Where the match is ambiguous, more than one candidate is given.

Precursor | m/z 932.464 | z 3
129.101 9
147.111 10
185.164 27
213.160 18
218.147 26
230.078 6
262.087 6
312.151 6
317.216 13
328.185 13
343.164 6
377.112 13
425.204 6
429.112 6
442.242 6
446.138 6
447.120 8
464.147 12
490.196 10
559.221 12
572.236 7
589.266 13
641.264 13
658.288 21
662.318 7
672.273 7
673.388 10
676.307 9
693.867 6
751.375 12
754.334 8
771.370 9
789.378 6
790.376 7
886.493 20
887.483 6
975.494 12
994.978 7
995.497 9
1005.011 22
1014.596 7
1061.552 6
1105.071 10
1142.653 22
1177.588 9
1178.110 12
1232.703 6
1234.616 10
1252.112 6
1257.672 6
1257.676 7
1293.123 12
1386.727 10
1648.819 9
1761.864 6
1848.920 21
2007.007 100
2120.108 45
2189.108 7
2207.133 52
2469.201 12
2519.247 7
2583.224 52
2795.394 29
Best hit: VLDNM(+15.99)SIGTSLFDEDGAKNVENLVAK
Match confidence: 0.99
Alternative assignments: nothing close
Cleavages seen: 19 of 25
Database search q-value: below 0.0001
Residues whose order the peaks leave open: V1-L2, S10-L11, G16-A17, N19-V20, E21-L23
Marked peaks:
2007.01 y19
2583.22 y24
2207.13 y21
2120.11 y20
2795.39 p
185.16 a2
218.15 y2
1142.65 y11
1848.92 y17
658.29 b6-H2O
886.49 y8
213.16 b2
317.22 y3
328.19 b3
377.11 internal DNM(+15.99)
589.27 b5
464.15 internal DNM(+15.99)S
751.38 y14 2+
975.49 y18 2+
673.39 y6
147.11 y1
490.20 internal LDNM(+15.99)
1234.62 y23 2+
1386.73 y13
676.31 b6
1177.59 y22 2+
995.50 y19-NH3 2+
129.10 y1-H2O
771.37 b7-H2O
1648.82 y15
2189.11 y21-H2O
1014.60 y9
572.24 b5-NH3
1257.68 y12
230.08 internal DN
262.09 internal NM(+15.99)
343.16 internal LDN
425.20 b4-NH3
693.87 y13 2+
789.38 b7

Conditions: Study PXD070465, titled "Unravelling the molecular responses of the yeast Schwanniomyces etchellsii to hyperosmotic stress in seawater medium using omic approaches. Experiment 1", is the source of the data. Experimental condition: organism: Schwanniomyces etchellsii; strain: CECT 11406; material: yeast cells. The digestion used trypsin. Instrument = TripleTOF 6600+.